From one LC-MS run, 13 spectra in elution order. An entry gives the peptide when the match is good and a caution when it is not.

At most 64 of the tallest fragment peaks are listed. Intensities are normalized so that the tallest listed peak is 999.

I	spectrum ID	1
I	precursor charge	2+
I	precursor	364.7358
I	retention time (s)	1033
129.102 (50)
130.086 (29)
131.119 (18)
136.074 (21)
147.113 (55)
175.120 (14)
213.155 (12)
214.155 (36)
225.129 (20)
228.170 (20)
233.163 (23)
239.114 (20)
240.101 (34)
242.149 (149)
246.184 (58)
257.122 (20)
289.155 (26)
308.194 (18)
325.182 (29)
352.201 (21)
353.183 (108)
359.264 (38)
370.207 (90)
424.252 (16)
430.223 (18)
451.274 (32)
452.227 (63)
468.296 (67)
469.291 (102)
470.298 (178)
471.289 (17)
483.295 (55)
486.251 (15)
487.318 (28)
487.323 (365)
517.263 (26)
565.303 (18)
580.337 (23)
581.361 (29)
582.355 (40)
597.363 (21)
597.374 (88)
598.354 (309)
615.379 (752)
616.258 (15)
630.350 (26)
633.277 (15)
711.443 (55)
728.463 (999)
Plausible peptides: unidentified

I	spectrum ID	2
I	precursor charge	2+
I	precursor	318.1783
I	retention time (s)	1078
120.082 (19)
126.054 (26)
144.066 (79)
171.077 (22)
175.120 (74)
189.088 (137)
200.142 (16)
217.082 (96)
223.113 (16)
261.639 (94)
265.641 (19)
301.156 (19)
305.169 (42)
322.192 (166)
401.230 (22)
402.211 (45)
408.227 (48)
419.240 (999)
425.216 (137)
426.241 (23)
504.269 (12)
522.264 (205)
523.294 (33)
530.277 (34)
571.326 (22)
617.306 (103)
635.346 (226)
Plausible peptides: unknown

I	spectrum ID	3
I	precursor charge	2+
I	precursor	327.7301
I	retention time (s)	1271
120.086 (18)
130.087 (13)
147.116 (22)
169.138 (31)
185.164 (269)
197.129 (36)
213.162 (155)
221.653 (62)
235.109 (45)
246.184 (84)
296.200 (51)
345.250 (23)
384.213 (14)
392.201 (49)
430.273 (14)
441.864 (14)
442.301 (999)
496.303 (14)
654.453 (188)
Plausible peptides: none found

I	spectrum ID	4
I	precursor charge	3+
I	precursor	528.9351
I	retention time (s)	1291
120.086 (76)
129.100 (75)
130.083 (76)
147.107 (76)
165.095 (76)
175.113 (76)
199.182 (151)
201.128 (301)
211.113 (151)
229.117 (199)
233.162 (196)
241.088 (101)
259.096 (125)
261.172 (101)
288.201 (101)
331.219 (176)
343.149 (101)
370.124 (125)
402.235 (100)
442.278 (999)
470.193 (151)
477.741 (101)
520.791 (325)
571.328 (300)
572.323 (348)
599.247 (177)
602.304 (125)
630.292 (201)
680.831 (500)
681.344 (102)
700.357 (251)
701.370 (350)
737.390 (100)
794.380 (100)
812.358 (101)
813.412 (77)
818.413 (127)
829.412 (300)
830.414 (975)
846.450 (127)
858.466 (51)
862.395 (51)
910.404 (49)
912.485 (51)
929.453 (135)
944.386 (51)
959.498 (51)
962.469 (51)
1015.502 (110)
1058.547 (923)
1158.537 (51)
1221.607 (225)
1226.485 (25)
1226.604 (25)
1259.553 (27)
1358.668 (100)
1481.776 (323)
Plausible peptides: no peptide assigned

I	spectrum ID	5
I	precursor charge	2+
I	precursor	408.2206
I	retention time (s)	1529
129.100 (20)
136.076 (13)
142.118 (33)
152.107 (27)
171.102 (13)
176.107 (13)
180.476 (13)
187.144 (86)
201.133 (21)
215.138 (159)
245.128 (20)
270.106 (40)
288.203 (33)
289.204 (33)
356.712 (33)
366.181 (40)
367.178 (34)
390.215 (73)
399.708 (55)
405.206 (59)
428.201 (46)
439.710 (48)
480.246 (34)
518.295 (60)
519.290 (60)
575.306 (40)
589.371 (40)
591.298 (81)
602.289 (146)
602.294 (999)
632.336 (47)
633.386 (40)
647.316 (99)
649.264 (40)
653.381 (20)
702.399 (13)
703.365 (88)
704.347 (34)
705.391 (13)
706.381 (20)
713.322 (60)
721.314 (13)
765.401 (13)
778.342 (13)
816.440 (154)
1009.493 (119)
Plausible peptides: no reliable match

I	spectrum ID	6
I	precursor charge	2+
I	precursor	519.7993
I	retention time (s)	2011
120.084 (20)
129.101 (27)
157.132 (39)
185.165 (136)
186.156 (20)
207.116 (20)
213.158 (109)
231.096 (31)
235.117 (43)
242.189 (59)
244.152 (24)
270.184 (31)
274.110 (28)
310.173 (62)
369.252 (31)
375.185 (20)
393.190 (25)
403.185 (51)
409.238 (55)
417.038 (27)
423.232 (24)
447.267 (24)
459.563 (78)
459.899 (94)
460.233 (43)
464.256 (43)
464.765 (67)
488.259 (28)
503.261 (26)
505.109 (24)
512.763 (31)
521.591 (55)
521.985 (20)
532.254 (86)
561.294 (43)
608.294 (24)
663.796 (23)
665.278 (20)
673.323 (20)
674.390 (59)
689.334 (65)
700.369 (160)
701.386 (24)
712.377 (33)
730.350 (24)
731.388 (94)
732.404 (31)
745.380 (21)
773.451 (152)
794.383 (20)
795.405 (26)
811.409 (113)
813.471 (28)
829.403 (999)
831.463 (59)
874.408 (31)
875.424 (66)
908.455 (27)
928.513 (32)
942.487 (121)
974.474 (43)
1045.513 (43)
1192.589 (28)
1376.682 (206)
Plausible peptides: no reliable match

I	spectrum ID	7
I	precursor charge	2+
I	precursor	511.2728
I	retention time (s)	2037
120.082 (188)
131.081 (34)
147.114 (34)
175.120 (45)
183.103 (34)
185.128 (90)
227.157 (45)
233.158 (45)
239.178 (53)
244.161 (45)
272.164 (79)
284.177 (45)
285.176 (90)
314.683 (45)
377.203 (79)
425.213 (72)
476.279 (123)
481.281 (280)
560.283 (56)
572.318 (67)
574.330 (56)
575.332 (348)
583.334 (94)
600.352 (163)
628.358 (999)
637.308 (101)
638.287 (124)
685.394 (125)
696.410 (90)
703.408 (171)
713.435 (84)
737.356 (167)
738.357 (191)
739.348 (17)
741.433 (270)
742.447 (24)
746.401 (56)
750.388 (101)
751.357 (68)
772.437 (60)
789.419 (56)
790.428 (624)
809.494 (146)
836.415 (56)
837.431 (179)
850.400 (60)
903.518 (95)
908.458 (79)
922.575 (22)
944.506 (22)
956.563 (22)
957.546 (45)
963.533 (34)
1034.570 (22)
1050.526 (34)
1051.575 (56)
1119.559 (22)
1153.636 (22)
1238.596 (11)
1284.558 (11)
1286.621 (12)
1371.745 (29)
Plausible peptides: unidentified

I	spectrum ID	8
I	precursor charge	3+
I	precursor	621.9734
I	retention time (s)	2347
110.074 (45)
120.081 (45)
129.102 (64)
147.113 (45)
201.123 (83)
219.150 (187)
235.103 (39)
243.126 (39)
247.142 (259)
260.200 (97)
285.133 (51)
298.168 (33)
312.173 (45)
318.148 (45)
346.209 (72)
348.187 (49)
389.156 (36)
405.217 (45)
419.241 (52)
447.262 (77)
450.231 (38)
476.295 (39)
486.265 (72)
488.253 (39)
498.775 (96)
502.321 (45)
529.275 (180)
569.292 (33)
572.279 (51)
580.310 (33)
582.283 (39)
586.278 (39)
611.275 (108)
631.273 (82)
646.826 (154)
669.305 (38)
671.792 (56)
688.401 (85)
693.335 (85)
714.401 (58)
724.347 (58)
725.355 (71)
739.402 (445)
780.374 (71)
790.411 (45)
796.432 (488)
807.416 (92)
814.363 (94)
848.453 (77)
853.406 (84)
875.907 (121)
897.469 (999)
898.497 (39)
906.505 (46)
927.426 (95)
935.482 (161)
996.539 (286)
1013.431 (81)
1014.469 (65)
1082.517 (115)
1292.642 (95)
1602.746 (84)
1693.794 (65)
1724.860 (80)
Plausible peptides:
1) LGGGSAEPLSSQSFSFHR (leaning)
Assigned peaks: 110.074 = immonium H, 120.081 = immonium F, 312.173 = y2, 646.826 = y11++, 693.335 = y5, 780.374 = y6, 875.907 = y17++, 1082.517 = y9, 1292.642 = y11, 1693.794 = y16

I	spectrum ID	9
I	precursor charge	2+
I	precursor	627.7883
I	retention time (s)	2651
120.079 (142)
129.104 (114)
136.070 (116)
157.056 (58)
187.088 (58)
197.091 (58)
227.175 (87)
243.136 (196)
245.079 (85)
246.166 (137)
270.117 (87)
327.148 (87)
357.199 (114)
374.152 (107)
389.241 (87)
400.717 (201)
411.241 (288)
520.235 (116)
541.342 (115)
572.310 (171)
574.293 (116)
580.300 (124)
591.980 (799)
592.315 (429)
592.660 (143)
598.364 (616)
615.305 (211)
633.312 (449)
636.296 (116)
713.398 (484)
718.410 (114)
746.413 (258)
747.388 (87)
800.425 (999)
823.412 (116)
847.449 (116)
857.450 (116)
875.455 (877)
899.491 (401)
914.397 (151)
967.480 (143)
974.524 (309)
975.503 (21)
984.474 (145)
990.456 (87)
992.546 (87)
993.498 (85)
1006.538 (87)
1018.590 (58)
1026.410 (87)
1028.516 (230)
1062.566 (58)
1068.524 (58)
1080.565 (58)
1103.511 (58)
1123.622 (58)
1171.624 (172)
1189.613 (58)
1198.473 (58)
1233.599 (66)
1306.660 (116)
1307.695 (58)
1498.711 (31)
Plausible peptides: no peptide assigned

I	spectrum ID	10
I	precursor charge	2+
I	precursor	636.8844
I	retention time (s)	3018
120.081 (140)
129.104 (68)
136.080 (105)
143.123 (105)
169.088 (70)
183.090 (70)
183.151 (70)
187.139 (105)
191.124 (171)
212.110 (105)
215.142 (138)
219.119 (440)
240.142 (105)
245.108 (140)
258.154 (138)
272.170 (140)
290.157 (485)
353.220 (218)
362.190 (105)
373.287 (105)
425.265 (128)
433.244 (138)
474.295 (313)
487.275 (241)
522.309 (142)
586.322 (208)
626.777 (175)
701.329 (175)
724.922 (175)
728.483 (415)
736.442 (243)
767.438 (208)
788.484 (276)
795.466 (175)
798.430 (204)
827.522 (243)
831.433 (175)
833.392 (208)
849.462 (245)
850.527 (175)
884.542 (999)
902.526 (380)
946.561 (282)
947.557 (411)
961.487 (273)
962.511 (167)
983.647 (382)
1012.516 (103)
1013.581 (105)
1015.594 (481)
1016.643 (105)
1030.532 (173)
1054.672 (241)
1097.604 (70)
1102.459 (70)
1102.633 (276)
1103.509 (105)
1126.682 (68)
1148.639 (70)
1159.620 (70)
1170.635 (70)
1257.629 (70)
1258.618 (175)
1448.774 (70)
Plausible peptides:
1) AFAVGVQQVLLK (leaning)
Assigned peaks: 120.081 = immonium F, 129.104 = y1-H2O, 290.157 = b3, 373.287 = y3, 728.483 = y6, 827.522 = y7, 884.542 = y8, 983.647 = y9, 1013.581 = b10, 1054.672 = y10, 1126.682 = b11

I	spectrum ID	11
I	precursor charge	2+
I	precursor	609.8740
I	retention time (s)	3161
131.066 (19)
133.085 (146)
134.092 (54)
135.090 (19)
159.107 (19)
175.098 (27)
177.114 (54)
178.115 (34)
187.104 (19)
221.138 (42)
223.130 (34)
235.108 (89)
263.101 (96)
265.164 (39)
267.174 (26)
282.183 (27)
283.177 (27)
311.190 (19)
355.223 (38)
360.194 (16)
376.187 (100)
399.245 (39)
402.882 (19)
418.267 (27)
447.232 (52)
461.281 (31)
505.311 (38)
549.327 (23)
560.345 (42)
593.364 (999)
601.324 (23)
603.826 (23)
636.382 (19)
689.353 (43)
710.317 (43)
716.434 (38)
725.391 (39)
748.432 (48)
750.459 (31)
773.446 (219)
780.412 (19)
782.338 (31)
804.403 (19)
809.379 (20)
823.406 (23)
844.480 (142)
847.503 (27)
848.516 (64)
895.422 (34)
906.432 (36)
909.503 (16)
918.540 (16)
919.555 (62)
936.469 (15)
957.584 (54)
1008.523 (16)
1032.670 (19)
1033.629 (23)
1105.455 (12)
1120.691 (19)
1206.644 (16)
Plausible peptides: not identified

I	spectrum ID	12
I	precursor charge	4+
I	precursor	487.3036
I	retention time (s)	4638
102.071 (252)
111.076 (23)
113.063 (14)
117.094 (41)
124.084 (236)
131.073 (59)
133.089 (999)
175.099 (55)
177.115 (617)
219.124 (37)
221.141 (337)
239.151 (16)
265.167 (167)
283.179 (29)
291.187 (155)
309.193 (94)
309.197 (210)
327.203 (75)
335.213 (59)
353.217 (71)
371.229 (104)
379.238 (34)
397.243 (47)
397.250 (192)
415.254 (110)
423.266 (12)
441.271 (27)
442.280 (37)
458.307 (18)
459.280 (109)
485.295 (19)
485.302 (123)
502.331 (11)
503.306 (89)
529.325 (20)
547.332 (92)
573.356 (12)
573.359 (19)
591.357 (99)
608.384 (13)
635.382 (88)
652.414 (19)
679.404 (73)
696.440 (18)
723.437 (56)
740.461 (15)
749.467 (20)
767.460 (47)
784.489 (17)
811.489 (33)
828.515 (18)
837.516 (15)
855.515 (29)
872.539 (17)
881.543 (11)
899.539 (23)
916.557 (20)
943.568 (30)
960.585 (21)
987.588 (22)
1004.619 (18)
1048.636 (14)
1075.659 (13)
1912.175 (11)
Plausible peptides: unidentified

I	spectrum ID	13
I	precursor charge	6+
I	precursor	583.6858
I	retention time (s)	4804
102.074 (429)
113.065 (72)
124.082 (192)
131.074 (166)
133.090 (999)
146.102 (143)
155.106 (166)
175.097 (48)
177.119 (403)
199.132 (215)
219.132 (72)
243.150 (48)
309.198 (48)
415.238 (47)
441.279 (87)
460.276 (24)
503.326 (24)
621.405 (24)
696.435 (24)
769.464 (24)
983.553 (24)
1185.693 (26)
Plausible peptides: none found

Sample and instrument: Digestion protease: trypsin.